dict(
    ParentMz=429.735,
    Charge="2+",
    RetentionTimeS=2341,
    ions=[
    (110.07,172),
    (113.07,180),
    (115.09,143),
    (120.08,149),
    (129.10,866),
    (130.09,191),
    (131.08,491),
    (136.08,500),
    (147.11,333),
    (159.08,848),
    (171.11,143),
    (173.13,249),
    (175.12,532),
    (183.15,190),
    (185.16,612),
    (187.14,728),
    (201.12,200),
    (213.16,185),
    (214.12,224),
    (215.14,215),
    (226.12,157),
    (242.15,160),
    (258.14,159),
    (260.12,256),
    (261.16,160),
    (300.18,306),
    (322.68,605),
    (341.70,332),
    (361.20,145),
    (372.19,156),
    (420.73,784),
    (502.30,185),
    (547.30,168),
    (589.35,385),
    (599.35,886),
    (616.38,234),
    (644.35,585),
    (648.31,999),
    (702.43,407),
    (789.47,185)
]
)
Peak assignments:
m/z 147.11: y1
m/z 261.16: y2
m/z 502.30: y4
m/z 599.35: y5
m/z 300.18: y5^2
m/z 159.08: b2
m/z 260.12: b3
m/z 129.10: y1-H2O
m/z 130.09: y1-NH3
m/z 372.19: y3-NH3
m/z 341.70: y6-H2O^2
m/z 131.08: a2
m/z 420.73: p-H2O^2
Possible peptides:
- TGTPLQNK | confident
PTMs: none
Chemical formula: C36H63N11O13
Calculated monoisotopic mass: 857.4607 Da
Bonds covered: 5 of 7
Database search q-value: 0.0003
Observed mass: 857.455 Da
Specificity: one end was not made by the enzyme
Order not shown by the fragments: T1-G2, L5-Q6

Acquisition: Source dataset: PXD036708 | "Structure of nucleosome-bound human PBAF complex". The sample was prepared from Homo sapiens. Experimental condition: strain: Expi293F; material: purified recombinant PBAF complex bound to acetylated nucleosome; treatment: DSS cross-linking with ADP-BeF3. Proteins were subjected to digestion with trypsin. The instrument was Q Exactive, and the fragmentation method was HCD.